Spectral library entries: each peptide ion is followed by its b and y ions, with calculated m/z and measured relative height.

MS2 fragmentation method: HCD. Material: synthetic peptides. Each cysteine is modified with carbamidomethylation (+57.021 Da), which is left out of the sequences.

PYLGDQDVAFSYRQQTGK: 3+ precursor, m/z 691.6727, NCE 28
147.11; I=117 "y(1)"
204.13; I=28 "y(2)"
261.12; I=500 "b(2)"
305.18; I=29 "y(3)"
374.21; I=123 "b(3)"
431.23; I=25 "b(4)"
546.26; I=46 "b(5)"
642.84; I=127 "y(11)^2"
674.31; I=208 "b(6)"
700.35; I=45 "y(12)^2"
764.38; I=99 "y(13)^2"
789.34; I=41 "b(7)"
821.89; I=44 "y(14)^2"
850.41; I=841 "y(15)^2"
884.92; I=35 "b(15)^2"
888.41; I=28 "b(8)"
906.95; I=999 "y(16)^2"
967.50; I=108 "y(8)"
988.48; I=291 "y(17)^2"
1114.56; I=81 "y(9)"
1185.60; I=87 "y(10)"

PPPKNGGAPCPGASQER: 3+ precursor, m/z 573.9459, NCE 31
175.12; I=30 "y(1)"
195.11; I=28 "b(2)"
304.16; I=8 "y(2)"
360.20; I=50 "b(8)^2"
372.69; I=388 "y(7)^2"
408.72; I=79 "b(9)^2"
420.26; I=23 "b(4)"
452.70; I=27 "y(8)^2"
488.74; I=194 "b(10)^2"
501.23; I=198 "y(9)^2"
519.25; I=70 "y(4)"
537.26; I=11 "b(11)^2"
565.77; I=23 "b(12)^2"
590.29; I=65 "y(5)"
601.29; I=12 "b(13)^2"
647.31; I=155 "y(6)"
714.84; I=12 "y(14)^2"
719.38; I=261 "b(8)"
744.36; I=999 "y(7)"
763.36; I=113 "y(15)^2"
773.36; I=11 "b(16)^2"
811.89; I=105 "y(16)^2"
816.44; I=10 "b(9)"
904.39; I=77 "y(8)"
976.47; I=77 "b(10)"
1001.45; I=65 "y(9)"

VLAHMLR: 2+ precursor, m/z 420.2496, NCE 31
175.12; I=125 "y(1)"
213.16; I=231 "b(2)"
278.65; I=611 "y(4)^2"
284.20; I=12 "b(3)"
288.20; I=72 "y(2)"
314.17; I=380 "y(5)^2"
370.72; I=262 "y(6)^2"
419.24; I=361 "y(3)"
421.26; I=13 "b(4)"
552.30; I=9 "b(5)"
556.30; I=372 "y(4)"
627.34; I=999 "y(5)"
665.38; I=5 "b(6)"
740.42; I=214 "y(6)"

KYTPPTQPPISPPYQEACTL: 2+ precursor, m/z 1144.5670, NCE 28
233.15; I=47 "y(2)"
292.17; I=45 "b(2)"
393.21; I=167 "b(3)"
464.22; I=20 "y(4)"
490.27; I=17 "b(4)"
593.26; I=18 "y(5)"
654.35; I=20 "b(12)^2"
688.37; I=84 "b(6)"
702.88; I=12 "b(13)^2"
721.32; I=54 "y(6)"
816.43; I=999 "b(7)"
848.44; I=44 "b(15)^2"
912.96; I=105 "b(16)^2"
913.48; I=111 "b(8)"
948.48; I=107 "b(17)^2"
981.43; I=56 "y(8)"
1010.53; I=31 "b(9)"
1028.50; I=78 "b(18)^2"
1078.49; I=802 "y(9)"
1079.02; I=55 "b(19)^2"
1123.61; I=279 "b(10)"
1165.52; I=148 "y(10)"
1210.65; I=420 "b(11)"
1375.66; I=18 "y(12)"
1472.71; I=194 "y(13)"

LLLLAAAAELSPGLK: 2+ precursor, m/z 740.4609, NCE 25
147.11; I=78 "y(1)"
227.18; I=679 "b(2)"
340.26; I=830 "b(3)"
414.27; I=684 "y(4)"
453.34; I=237 "b(4)"
501.30; I=482 "y(5)"
524.38; I=319 "b(5)"
570.83; I=54 "y(12)^2"
595.42; I=332 "b(6)"
614.39; I=221 "y(6)"
627.38; I=130 "y(13)^2"
666.45; I=263 "b(7)"
737.49; I=124 "b(8)"
743.43; I=402 "y(7)"
814.47; I=739 "y(8)"
866.53; I=208 "b(9)"
885.50; I=781 "y(9)"
956.54; I=999 "y(10)"
979.62; I=74 "b(10)"
1027.58; I=948 "y(11)"
1066.65; I=107 "b(11)"
1140.66; I=414 "y(12)"
1253.75; I=184 "y(13)"

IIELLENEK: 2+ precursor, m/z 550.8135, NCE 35
147.11; I=954 "y(1)"
227.18; I=719 "b(2)"
356.22; I=286 "b(3)"
390.20; I=358 "y(3)"
519.24; I=364 "y(4)"
632.33; I=480 "y(5)"
745.41; I=456 "y(6)"
874.45; I=999 "y(7)"
987.54; I=230 "y(8)"

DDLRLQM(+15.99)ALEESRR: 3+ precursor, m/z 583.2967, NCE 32
166.11; I=59 "y(2)^2"
175.12; I=999 "y(1)"
209.63; I=975 "y(3)^2"
231.06; I=264 "b(2)"
274.15; I=690 "y(4)^2"
338.67; I=189 "y(5)^2"
344.15; I=77 "b(3)"
371.20; I=203 "b(6)^2"
395.21; I=181 "y(6)^2"
418.25; I=161 "y(3)"
430.73; I=253 "y(7)^2"
444.72; I=548 "b(7)^2"
480.23; I=256 "b(8)^2"
500.25; I=162 "b(4)"
504.25; I=137 "y(8)^2"
536.78; I=205 "b(9)^2"
547.29; I=331 "y(4)"
568.28; I=250 "y(9)^2"
613.33; I=142 "b(5)"
624.82; I=484 "y(10)^2"
676.34; I=373 "y(5)"
702.87; I=293 "y(11)^2"
741.39; I=299 "b(6)"
787.39; I=233 "b(13)^2"
789.42; I=109 "y(6)"
888.42; I=87 "b(7)"
959.46; I=238 "b(8)"
1072.55; I=39 "b(9)"
1201.59; I=49 "b(10)"

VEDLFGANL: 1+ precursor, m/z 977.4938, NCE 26
229.12; I=226 "b(2)"
246.14; I=173 "y(2)"
317.18; I=51 "y(3)"
344.15; I=759 "b(3)"
374.20; I=131 "y(4)"
457.23; I=728 "b(4)"
521.27; I=779 "y(5)"
604.30; I=718 "b(5)"
634.36; I=144 "y(6)"
661.32; I=352 "b(6)"
732.36; I=999 "b(7)"
749.38; I=85 "y(7)"
846.40; I=368 "b(8)"
878.43; I=17 "y(8)"

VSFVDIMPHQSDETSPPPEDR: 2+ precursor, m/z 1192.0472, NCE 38
175.12; I=410 "y(1)"
187.11; I=113 "b(2)"
290.15; I=244 "y(2)"
334.18; I=242 "b(3)"
433.24; I=58 "b(4)"
516.24; I=189 "y(4)"
548.27; I=360 "b(5)"
613.29; I=277 "y(5)"
710.35; I=999 "y(6)"
747.83; I=202 "y(13)^2"
796.35; I=131 "y(14)^2"
797.38; I=243 "y(7)"
898.43; I=253 "y(8)"
1027.47; I=365 "y(9)"
1142.50; I=100 "y(10)"
1229.53; I=407 "y(11)"
1357.59; I=231 "y(12)"
1494.65; I=42 "y(13)"
1591.70; I=305 "y(14)"

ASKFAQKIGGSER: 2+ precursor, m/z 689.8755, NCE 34
159.08; I=35 "b(2)"
175.12; I=240 "y(1)"
287.17; I=183 "b(3)"
304.16; I=38 "y(2)"
373.71; I=13 "y(7)^2"
391.19; I=37 "y(3)"
434.24; I=420 "b(4)"
437.74; I=15 "y(8)^2"
448.22; I=115 "y(4)"
473.26; I=42 "y(9)^2"
505.24; I=699 "y(5)"
546.79; I=248 "y(10)^2"
610.84; I=495 "y(11)^2"
618.32; I=755 "y(6)"
633.34; I=95 "b(6)"
654.36; I=243 "y(12)^2"
746.42; I=649 "y(7)"
761.43; I=99 "b(7)"
874.47; I=602 "y(8)"
931.54; I=21 "b(9)"
945.51; I=999 "y(9)"
1092.58; I=736 "y(10)"
1204.63; I=34 "b(12)"
1220.67; I=41 "y(11)"

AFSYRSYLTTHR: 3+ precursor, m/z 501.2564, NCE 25
175.12; I=14 "y(1)"
207.12; I=9 "y(3)^2"
219.11; I=69 "b(2)"
257.64; I=21 "y(4)^2"
306.14; I=8 "b(3)"
312.18; I=12 "y(2)"
314.18; I=15 "y(5)^2"
413.23; I=37 "y(3)"
438.21; I=9 "b(7)^2"
494.75; I=5 "b(8)^2"
514.27; I=97 "y(4)"
517.28; I=14 "y(8)^2"
545.27; I=5 "b(9)^2"
598.81; I=74 "y(9)^2"
625.31; I=3 "b(5)"
627.36; I=31 "y(5)"
642.33; I=999 "y(10)^2"
712.34; I=8 "b(6)"
715.86; I=138 "y(11)^2"
875.40; I=36 "b(7)"
877.45; I=3 "y(7)"
988.49; I=18 "b(8)"